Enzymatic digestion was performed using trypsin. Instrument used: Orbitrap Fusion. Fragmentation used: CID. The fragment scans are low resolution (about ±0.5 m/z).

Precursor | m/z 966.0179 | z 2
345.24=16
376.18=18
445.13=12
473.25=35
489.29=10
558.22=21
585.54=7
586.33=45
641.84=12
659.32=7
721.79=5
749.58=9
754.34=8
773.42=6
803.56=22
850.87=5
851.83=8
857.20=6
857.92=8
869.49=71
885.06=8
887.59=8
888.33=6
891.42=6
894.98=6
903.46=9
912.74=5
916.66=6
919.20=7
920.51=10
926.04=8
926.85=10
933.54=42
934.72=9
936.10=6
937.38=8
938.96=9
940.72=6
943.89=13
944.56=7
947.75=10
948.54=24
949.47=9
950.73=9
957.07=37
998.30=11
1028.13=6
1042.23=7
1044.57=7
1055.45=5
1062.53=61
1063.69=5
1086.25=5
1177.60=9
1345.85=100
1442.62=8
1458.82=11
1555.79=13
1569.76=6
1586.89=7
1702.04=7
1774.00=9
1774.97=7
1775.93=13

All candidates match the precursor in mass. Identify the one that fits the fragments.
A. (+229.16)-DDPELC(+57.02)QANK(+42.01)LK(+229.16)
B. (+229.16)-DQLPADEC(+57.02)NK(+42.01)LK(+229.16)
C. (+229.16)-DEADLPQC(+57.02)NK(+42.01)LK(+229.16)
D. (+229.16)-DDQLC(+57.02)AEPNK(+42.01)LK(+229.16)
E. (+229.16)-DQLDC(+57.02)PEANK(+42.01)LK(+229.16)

B. Ion matches (b and y): 9 for A, 19 for B, 11 for C, 9 for D and 13 for E.

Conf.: 99%
Labelled peaks: y1 (376.18); y2 (489.29); y3 (659.32); y4 (773.42); y5 (933.54); y6 (1062.53); y7 (1177.60); y9 (1345.85); y10 (1458.82); y11 (1586.89); b1 (345.24); b2 (473.25); b3 (586.33); b5 (754.34); b6 (869.49); b10 (1442.62); b11 (1555.79); y5-17 (916.66); y6-18 (1044.57); y11-17 (1569.76); a2 (445.13); a3 (558.22); precursor-18^2+ (957.07); y5 M+1 (934.72); y6 M+1 (1063.69)